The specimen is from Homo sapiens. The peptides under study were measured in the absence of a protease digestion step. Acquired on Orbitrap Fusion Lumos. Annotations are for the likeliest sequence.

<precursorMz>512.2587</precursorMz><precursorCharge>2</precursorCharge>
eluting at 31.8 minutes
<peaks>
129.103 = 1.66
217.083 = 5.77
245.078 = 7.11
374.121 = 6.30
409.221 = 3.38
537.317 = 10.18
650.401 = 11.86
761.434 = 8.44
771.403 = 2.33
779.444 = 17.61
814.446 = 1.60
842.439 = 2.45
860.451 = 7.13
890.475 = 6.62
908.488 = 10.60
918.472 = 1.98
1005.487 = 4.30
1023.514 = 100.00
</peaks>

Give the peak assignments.
409.221 -> y3; 537.317 -> y4; 650.401 -> y5; 779.444 -> y6; 908.488 -> y7; 245.078 -> b2; 374.121 -> b3; 771.403 -> b6; 842.439 -> b7; 761.434 -> y6-H2O; 890.475 -> y7-H2O; 217.083 -> a2; 814.446 -> a7; 1023.514 -> prec

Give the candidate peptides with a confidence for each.
#1 DEEIKRAY: firm, 99%

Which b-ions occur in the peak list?
b2, b3, b6 and b7.

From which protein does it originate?
DnaJ homolog subfamily B member 1 (DNAJB1, P25685), residues 17 to 24.

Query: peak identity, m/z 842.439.
m/z 842.439: b7, the first 7 residues (DEEIKRA), charge 1+.